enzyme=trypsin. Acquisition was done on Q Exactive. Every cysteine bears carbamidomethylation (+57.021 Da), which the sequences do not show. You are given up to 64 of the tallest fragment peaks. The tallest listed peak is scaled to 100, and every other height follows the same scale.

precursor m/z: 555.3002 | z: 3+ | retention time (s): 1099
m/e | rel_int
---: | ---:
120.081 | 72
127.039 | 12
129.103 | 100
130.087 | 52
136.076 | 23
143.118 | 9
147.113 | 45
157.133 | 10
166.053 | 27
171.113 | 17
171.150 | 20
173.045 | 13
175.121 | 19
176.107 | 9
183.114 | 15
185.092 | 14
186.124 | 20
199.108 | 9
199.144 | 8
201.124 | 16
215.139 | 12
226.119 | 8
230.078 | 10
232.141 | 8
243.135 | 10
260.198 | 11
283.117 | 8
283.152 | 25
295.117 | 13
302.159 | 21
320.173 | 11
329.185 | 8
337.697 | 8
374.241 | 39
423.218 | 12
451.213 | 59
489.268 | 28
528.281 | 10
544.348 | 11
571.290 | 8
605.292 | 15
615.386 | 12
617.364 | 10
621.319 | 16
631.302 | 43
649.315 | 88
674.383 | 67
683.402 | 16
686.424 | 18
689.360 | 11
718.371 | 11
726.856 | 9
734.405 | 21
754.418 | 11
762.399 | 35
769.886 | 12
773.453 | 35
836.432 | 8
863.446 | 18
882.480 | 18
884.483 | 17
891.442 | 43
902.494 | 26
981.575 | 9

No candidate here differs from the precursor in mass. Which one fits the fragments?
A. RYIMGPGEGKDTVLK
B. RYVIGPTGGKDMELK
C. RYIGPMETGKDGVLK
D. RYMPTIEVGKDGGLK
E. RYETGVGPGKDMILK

Select D (RYMPTIEVGKDGGLK). How many b and y ions match? 5 for A, 3 for B, 4 for C, 14 for D and 3 for E.

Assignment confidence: 99%
Peak labels: 129.103 [y1-H2O]; 130.087 [y1-NH3]; 136.076 [imm(Y)]; 143.118 [int GL-CO]; 147.113 [y1]; 171.113 [int GL]; 186.124 [int GK]; 199.108 [int PT]; 215.139 [int TI]; 230.078 [int DGG]; 243.135 [int IE]; 260.198 [y2]; 302.159 [b2-H2O]; 320.173 [b2]; 329.185 [y7-NH3²⁺]; 337.697 [y7²⁺]; 374.241 [y4]; 423.218 [a3]; 451.213 [b3]; 489.268 [y5]; 617.364 [y6]; 621.319 [a5]; 631.302 [b5-H2O]; 649.315 [b5]; 674.383 [y7]; 734.405 [a6]; 762.399 [b6]; 773.453 [y8]; 863.446 [a7]; 884.483 [y9-H2O]; 891.442 [b7]; 902.494 [y9]